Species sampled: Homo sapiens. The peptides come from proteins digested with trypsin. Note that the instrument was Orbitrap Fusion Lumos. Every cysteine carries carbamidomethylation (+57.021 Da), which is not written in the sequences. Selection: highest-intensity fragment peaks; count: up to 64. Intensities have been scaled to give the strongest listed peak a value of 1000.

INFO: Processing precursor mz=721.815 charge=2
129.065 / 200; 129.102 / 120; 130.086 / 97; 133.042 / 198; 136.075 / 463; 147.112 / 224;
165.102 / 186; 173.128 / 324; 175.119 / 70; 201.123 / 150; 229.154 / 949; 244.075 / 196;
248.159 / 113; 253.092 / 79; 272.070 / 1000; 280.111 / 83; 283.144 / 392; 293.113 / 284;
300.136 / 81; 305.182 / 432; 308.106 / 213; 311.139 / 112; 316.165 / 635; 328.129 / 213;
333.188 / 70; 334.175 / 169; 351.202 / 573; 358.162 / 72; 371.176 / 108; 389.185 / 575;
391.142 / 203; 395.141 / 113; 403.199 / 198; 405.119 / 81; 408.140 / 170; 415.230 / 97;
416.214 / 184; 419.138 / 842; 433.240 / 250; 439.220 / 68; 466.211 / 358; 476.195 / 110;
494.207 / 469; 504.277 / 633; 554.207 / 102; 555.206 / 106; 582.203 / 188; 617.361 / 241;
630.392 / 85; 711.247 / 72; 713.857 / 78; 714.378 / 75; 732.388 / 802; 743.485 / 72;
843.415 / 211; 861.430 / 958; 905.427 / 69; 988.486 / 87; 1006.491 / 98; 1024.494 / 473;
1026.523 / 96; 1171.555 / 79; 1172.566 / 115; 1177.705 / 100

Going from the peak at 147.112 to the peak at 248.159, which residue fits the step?
Observed difference: 101.047. Matching residue: threonine (T). Residue mass: 101.048.

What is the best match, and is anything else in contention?
* [-17.0265]-QCFYEDIAQGTK	99%

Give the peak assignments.
y1-H2O 129.102
y1-NH3 130.086
C(cam) immonium 133.042
Y immonium 136.075
y1 147.112
a2 244.075
y2 248.159
b2 272.070
internal CF-CO 280.111
internal FY-CO 283.144
internal YE 293.113
y3 305.182
internal CF 308.106
internal FY 311.139
internal EDI 358.162
a3 391.142
internal YED 408.140
y4-H2O 415.230
y4-NH3 416.214
b3 419.138
y4 433.240
y5 504.277
a4 554.207
internal FYED 555.206
b4 582.203
y6 617.361
b5 711.247
y7-H2O 714.378
y7 732.388
y8-H2O 843.415
y8 861.430
y9-H2O 1006.491
y9 1024.494
y10 1171.555
y10 isotope 1172.566

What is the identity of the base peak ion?
The signal at m/z 272.070 corresponds to b2, namely the first 2 residues (QC), charge 1+.

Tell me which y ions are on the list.
y1, y2, y3, y4, y5, y6, y7, y8, y9 and y10.

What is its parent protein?
Transmembrane emp24 domain-containing protein 7 (TMED7, Q9Y3B3), residues 47 to 58 (not unique: other genes encoding it, 1).

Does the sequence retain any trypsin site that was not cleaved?
Missed cleavages: none.